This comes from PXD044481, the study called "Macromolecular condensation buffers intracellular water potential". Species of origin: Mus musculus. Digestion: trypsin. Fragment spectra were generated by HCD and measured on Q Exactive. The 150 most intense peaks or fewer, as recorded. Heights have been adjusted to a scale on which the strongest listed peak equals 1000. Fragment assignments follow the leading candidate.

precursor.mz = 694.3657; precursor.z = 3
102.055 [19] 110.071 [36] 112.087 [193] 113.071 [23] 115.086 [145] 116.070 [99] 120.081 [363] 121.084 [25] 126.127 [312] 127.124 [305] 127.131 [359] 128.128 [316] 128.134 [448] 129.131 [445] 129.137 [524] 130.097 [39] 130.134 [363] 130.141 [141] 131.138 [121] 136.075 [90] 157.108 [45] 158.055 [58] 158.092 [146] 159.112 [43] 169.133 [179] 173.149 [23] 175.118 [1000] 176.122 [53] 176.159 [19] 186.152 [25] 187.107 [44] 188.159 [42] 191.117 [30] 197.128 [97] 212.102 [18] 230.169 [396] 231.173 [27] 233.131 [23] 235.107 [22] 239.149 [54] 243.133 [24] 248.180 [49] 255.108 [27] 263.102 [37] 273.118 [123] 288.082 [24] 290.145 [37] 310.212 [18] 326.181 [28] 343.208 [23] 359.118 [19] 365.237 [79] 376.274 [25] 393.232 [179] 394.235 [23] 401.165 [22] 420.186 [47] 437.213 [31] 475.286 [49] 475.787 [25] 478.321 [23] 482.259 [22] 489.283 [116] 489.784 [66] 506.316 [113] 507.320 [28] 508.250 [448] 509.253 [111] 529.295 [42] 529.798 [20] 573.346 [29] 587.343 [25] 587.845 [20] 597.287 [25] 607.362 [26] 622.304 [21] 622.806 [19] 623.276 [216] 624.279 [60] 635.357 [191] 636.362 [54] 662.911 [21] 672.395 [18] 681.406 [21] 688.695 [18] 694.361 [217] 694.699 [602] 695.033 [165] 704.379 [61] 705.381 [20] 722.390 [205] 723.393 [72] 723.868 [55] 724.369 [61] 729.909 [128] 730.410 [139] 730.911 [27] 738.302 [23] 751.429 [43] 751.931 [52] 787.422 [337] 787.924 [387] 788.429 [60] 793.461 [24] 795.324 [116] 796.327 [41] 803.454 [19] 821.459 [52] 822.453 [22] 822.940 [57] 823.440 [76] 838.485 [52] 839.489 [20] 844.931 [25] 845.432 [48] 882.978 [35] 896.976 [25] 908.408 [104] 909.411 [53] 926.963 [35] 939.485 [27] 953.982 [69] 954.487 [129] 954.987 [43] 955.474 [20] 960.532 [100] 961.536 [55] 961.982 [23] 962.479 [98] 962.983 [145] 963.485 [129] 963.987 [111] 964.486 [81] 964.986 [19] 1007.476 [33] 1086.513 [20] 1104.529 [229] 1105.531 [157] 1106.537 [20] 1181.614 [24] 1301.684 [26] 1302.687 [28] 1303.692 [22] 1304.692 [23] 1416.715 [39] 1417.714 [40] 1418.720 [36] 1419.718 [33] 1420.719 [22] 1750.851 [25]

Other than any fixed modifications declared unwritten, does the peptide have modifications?
Yes, the peptide carries a TMT 6/10/11-plex tag on the N-terminus.

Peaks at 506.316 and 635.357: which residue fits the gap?
Between the peaks lies a gap of 129.041, matching glutamate (E), for which the residue mass is 129.043.

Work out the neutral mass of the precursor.
2080.075 Da, which is the difference m/z − 1.00728 multiplied by 3.

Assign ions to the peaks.
y1 +R (175.118) | y2 +D (290.145) | y3 +F (437.213) | y4 +A (508.250) | y5 +D (623.276) | y6 +D (738.302) | y7 +G (795.324) | y8 +L (908.408) | y9 +V (1007.476) | y10 +P (1104.529) | y13 2+ +SVR (723.868) | y15 2+ +LE (844.931) | b1 +(+229.16)-Y (393.232) | b2 +L (506.316) | b3 +E (635.357) | b4 +S (722.390) | b5 +V (821.459) | b6 2+ +R (489.283) | b8 2+ +PV (587.343) | b10 2+ +LG (672.395) | b11 2+ +D (729.909) | b12 2+ +D (787.422) | b13 2+ +A (822.940) | b15 2+ +FD (953.982) | y1-H2O (157.108) | y1-NH3 (158.092) | y2-NH3 (273.118) | y3-NH3 (420.186) | y10-H2O (1086.513) | y11-NH3 2+ (622.304) | b4-H2O (704.379) | b5-H2O (803.454) | b6-NH3 (960.532) | b7-NH3 2+ (529.295) | a1 (365.237) | a2 (478.321) | a3 (607.362) | a5 (793.461) | precursor-NH3 3+ (688.695) | precursor 3+ (694.361) | internal SV-CO (159.112) | internal PV-CO (169.133) | internal SV (187.107) | internal PV (197.128) | internal FD-CO (235.107) | internal LE (243.133) | internal FD (263.102) | internal GDD (288.082) | internal PVL (310.212) | internal SVR (343.208) | internal GDDA (359.118) | internal LGDD (401.165) | internal PVLGD (482.259) | internal PVLGDD (597.287) | imm E (102.055) | imm R-NH3 (112.087) | imm F (120.081) | imm Y (136.075) | whole tag (230.169) | tag reporter (126.127) | tag reporter (127.124) | tag reporter (127.131) | tag reporter (128.128) | tag reporter (128.134) | tag reporter (129.131) | tag reporter (129.137) | tag reporter (130.134) | tag reporter (130.141) | tag reporter (131.138) | imm F 13C (121.084) | y1 13C (176.122) | whole tag 13C (231.173) | b1 13C (394.235) | b6 2+ 13C (489.784) | b2 13C (507.320) | y4 13C (509.253) | b7-NH3 2+ 13C (529.798) | b8 2+ 13C (587.845) | y11-NH3 2+ 13C (622.806) | y5 13C (624.279) | b3 13C (636.362) | b4-H2O 13C (705.381) | b4 13C (723.393) | y13 2+ 13C (724.369) | b11 2+ 13C (730.410) | b11 2+ 13C2 (730.911) | b12 2+ 13C (787.924) | b12 2+ 13C2 (788.429) | y7 13C (796.327) | b13 2+ 13C (823.440) | y15 2+ 13C (845.432) | y8 13C (909.411) | b15 2+ 13C (954.487) | b15 2+ 13C2 (954.987) | b6-NH3 13C (961.536) | y10 13C (1105.531) | y10 13C2 (1106.537)

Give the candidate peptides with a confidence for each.
(+229.16)-YLESVRPVLGDDAFDR (almost certain, 99%)

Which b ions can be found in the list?
b1, b2, b3, b4, b5, b6, b8, b10, b11, b12, b13 and b15.

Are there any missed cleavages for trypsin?
No missed cleavages.

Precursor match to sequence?
With a calculated m/z of 694.3670, the error comes to -1.9 ppm.